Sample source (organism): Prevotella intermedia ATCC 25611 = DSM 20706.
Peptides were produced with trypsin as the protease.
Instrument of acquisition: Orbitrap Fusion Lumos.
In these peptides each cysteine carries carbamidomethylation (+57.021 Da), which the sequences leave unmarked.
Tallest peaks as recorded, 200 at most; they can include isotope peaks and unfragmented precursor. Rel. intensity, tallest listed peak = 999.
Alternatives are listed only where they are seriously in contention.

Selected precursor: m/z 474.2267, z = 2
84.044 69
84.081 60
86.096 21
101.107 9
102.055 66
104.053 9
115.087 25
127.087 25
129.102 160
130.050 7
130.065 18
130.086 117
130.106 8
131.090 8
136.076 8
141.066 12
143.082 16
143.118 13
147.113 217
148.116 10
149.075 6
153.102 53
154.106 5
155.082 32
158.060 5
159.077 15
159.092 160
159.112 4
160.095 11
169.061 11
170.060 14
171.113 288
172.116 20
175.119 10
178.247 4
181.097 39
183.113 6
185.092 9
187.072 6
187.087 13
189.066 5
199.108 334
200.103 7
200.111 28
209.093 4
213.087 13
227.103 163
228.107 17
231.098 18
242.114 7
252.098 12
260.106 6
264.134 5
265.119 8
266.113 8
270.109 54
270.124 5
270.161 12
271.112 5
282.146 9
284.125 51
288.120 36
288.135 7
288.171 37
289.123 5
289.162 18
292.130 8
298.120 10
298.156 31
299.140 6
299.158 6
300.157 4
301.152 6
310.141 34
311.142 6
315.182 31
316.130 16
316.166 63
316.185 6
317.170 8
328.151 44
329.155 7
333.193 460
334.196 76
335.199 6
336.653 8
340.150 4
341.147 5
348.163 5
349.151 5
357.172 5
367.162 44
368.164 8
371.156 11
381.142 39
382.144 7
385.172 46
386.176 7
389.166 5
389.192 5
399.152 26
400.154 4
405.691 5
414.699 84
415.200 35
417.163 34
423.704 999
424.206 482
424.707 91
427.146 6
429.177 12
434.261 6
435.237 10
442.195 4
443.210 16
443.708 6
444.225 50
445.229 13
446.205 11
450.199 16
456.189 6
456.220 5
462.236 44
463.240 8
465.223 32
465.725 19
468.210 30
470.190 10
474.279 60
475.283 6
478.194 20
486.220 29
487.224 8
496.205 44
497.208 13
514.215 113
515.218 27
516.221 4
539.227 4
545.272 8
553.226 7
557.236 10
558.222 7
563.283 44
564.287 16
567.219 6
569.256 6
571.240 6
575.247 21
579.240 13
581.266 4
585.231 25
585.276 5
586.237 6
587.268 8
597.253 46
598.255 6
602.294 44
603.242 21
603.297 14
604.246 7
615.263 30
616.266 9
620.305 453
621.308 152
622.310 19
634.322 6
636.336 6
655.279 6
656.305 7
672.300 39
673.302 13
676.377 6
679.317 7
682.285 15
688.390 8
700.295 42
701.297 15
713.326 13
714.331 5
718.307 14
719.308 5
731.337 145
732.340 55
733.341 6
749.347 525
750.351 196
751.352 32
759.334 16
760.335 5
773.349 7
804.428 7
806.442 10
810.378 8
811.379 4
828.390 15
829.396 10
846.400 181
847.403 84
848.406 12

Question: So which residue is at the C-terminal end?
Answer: K, lysine.

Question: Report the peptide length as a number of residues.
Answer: The peptide has 8 residues.

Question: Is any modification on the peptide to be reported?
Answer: None to report.

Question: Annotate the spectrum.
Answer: 84.044 is immonium E-H2O | 84.081 is immonium K-NH3 | 101.107 is immonium K | 102.055 is immonium E | 129.102 is y1-H2O | 130.086 is y1-NH3 | 131.090 is y1-NH3 M+1 | 141.066 is internal-GT-H2O | 147.113 is y1 | 148.116 is y1 M+1 | 159.077 is internal-GT | 159.092 is immonium W | 160.095 is immonium W M+1 | 169.061 is internal-EG-H2O | 171.113 is a2 | 172.116 is a2 M+1 | 181.097 is b2-H2O | 187.072 is internal-EG | 199.108 is b2 | 200.111 is b2 M+1 | 209.093 is internal-PE-H2O | 213.087 is internal-TE-H2O | 227.103 is internal-PE | 228.107 is internal-PE M+1 | 231.098 is internal-TE | 266.113 is internal-PEG-H2O | 270.109 is internal-EGT-H2O | 271.112 is internal-EGT-H2O M+1 | 282.146 is y4^2+ | 284.125 is internal-PEG | 288.120 is internal-EGT | 288.135 is internal-EW-CO | 289.123 is internal-EGT M+1 | 298.120 is internal-EW-H2O | 300.157 is a3 | 310.141 is b3-H2O | 311.142 is b3-H2O M+1 | 315.182 is y2-H2O | 316.130 is internal-EW | 316.166 is y2-NH3 | 316.185 is y2-H2O M+1 | 317.170 is y2-NH3 M+1 | 328.151 is b3 | 329.155 is b3 M+1 | 333.193 is y2 | 334.196 is y2 M+1 | 335.199 is y2 M+2 | 367.162 is b4-H2O | 368.164 is b4-H2O M+1 | 385.172 is b4 | 386.176 is b4 M+1 | 414.699 is y7-H2O^2+ | 415.200 is y7-H2O^2+ M+1 | 417.163 is internal-EGTE | 423.704 is y7^2+ | 424.206 is y7^2+ M+1 | 424.707 is y7^2+ M+2 | 444.225 is y3-H2O | 445.229 is y3-H2O M+1 | 462.236 is y3 | 463.240 is y3 M+1 | 465.223 is precursor-H2O^2+ | 465.725 is precursor-H2O^2+ M+1 | 468.210 is b5-H2O | 486.220 is b5 | 487.224 is b5 M+1 | 514.215 is internal-PEGTE | 515.218 is internal-PEGTE M+1 | 516.221 is internal-PEGTE M+2 | 545.272 is y4-H2O | 563.283 is y4 | 564.287 is y4 M+1 | 587.268 is a6 | 597.253 is b6-H2O | 598.255 is b6-H2O M+1 | 602.294 is y5-H2O | 603.297 is y5-H2O M+1 | 615.263 is b6 | 616.266 is b6 M+1 | 620.305 is y5 | 621.308 is y5 M+1 | 622.310 is y5 M+2 | 700.295 is internal-PEGTEW | 701.297 is internal-PEGTEW M+1 | 731.337 is y6-H2O | 732.340 is y6-H2O M+1 | 733.341 is y6-H2O M+2 | 749.347 is y6 | 750.351 is y6 M+1 | 751.352 is y6 M+2 | 828.390 is y7-H2O | 829.396 is y7-H2O M+1 | 846.400 is y7 | 847.403 is y7 M+1 | 848.406 is y7 M+2

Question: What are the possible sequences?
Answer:
1. TPEGTEWK, 0.99

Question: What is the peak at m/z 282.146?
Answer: m/z: 282.146 | Ion: y4^2+ | Description: the last 4 residues (TEWK), charge 2+

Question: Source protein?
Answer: 50S ribosomal protein L7/L12 (CUB97_02415, A0A2M8MB88), residues 232 to 239; the same sequence is also encoded elsewhere (other genes: 1).